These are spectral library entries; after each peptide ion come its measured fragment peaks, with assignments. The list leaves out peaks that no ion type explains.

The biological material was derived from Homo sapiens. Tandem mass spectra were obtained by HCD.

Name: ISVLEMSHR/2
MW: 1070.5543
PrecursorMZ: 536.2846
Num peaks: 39
110.072 3 imm H
159.113 13 int SV-CO
173.128 17 a2
175.119 16 y1
183.113 9 b2-H2O
185.165 10 int VL-CO
187.108 9 int SV
201.123 22 b2
213.159 7 int VL
215.138 4 int LE-CO
225.097 3 int SH
243.134 9 int LE
282.181 33 b3-H2O
295.151 3 y2-NH3
300.191 13 b3
321.144 3 y5-H2O²⁺
330.150 3 y5²⁺
342.201 3 int VLE
382.181 1 y3-NH3
386.692 14 y6²⁺
399.209 17 y3
429.234 4 int SVLE
436.227 10 y7²⁺
470.736 2 y8-H2O²⁺
479.742 16 y8²⁺
513.224 3 y4-NH3
527.282 3 parent-H2O²⁺
530.250 50 y4
641.281 8 y5-H2O
642.271 4 y5-NH3
659.292 83 y5
754.366 1 y6-H2O
755.352 5 y6-NH3
772.375 100 y6
853.436 1 y7-H2O
871.444 43 y7
940.464 3 y8-H2O
941.455 3 y8-NH3
958.475 52 y8
Probability correct: 0.99

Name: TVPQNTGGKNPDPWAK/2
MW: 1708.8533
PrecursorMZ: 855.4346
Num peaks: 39
129.102 9 y1-H2O
130.086 1 y1-NH3
147.112 6 y1
173.128 24 a2
198.123 6 int PQ-CO
200.138 1 y2-H2O
201.123 9 b2
218.149 11 y2
226.118 27 int PQ
256.143 1 int PW-CO
284.138 9 int PW
340.160 11 int PQN
355.174 6 int PWA
404.228 2 y3
441.207 6 int PQNT
483.269 1 y4-H2O
501.281 75 y4
555.251 1 int PQNTGG
624.303 1 b6-NH3
634.302 1 y12-NH3²⁺
642.814 5 y12²⁺
698.334 1 b7
706.850 1 y13²⁺
707.353 1 y13²⁺ iso1
713.364 12 y6
737.855 6 b14-H2O²⁺
746.367 6 y14-H2O²⁺
746.863 11 b14²⁺
755.374 100 b8
827.402 7 y7
997.513 1 b10
1012.526 2 y9
1069.543 9 y10
1170.601 7 y11
1209.583 6 b12
1267.604 2 y12-NH3
1284.635 12 y12
1395.655 1 y13-NH3
1509.733 5 y14
Probability correct: 0.99